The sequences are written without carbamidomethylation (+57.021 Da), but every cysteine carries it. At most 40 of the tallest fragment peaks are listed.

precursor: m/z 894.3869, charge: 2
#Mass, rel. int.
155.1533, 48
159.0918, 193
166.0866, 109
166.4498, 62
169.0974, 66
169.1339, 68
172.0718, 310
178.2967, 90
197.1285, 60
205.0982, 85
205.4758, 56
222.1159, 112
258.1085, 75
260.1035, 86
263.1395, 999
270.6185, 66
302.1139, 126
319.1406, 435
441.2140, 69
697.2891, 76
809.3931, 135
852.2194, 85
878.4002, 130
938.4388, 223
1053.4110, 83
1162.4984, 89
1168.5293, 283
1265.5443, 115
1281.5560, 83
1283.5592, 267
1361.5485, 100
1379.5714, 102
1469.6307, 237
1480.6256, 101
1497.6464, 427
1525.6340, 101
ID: NGFWDTEEREGGFPF
How sure: high, 99%
Precursor error: +0.3 ppm
Matched intensity: 72%
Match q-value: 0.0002
Taxon: Caenorhabditis elegans
Order taken from the database: N1-G2, T6-E7, R9-F13
Ion assignments:
* 166.0866 = y1
* 263.1395 = y2
* 809.3931 = y7
* 938.4388 = y8
* 1168.5293 = y10
* 1283.5592 = y11
* 1469.6307 = y12
* 172.0718 = b2
* 319.1406 = b3
* 1525.6340 = b13
* 1265.5443 = y11-H2O
* 302.1139 = b3-NH3
* 1361.5485 = b12-NH3
* 1497.6464 = a13
* 205.0982 = int GF
* 159.0918 = Imm-W

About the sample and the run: Sample source (organism): Caenorhabditis elegans. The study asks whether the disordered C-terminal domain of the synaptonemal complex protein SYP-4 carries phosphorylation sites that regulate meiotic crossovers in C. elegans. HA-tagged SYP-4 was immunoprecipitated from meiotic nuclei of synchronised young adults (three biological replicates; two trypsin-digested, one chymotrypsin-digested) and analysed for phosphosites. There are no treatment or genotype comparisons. Sample details: strain: syp-4::ha(ie29); gfp::cosa-1(meIs8); genotype: HA-tagged SYP-4, GFP-tagged COSA-1; material: meiotic nuclei from germline; time: young adult (48 hours after L1); medium: peptone-enriched nematode growth medium with E. coli OP50; treatment: bait: anti-HA antibody (SYP-4::HA); extract: anti-HA immunoprecipitation, in-gel digestion. Protease: chymotrypsin.